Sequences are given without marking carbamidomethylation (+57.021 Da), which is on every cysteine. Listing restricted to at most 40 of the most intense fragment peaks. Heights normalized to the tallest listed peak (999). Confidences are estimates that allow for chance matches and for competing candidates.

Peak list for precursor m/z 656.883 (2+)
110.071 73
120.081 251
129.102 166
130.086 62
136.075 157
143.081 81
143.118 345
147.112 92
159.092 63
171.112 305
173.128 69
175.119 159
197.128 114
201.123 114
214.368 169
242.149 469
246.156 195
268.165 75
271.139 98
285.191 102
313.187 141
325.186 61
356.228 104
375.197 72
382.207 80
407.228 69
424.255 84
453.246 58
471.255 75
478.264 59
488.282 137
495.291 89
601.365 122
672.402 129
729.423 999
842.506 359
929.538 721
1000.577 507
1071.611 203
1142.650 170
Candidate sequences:
1) GIAAASLGAILEAR: 0.99
PTMs: none
Calculated mass: 1311.7510 Da
Bond coverage: 12 of 13
Stretches of unproven order: G1-I2
Identified fragments: 175.119: y1 +R, 246.156: y2 +A, 375.197: y3 +E, 488.282: y4 +L, 601.365: y5 +I, 672.402: y6 +A, 729.423: y7 +G, 842.506: y8 +L, 929.538: y9 +S, 1000.577: y10 +A, 1071.611: y11 +A, 1142.650: y12 +A, 171.112: b2 +GI, 242.149: b3 +A, 313.187: b4 +A, 471.255: b6 +AS, 453.246: b6-H2O, 143.118: a2, 285.191: a4, 143.081: int AA, 173.128: int SL-CO, 201.123: int SL

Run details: Enzymatic digestion was performed using trypsin.